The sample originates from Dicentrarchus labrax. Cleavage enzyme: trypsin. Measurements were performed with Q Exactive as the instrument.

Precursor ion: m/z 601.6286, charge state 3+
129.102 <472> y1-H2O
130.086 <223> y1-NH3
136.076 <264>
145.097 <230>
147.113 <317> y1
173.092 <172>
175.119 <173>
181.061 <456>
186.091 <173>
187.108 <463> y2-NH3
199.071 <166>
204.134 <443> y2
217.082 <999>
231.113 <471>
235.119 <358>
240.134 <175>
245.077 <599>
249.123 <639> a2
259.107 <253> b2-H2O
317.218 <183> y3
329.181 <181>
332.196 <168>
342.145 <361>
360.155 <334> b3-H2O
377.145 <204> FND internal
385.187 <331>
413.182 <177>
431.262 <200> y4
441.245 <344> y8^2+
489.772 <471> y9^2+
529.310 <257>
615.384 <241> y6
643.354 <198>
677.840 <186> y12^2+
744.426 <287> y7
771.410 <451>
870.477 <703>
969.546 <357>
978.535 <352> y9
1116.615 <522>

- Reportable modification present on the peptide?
  No, there is none to report.

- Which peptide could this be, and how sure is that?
  EFTAFNDPHEALNLGK
Assignment confidence: 0.99
Close rivals: none close
Probably co-isolated: DEGTVALFVVQNPERK, 3+, precursor 601.32. Ions: b2 245.077, y4 529.310, y5 643.354, y6 771.410, y7 870.477, y8 969.546, y9 1116.615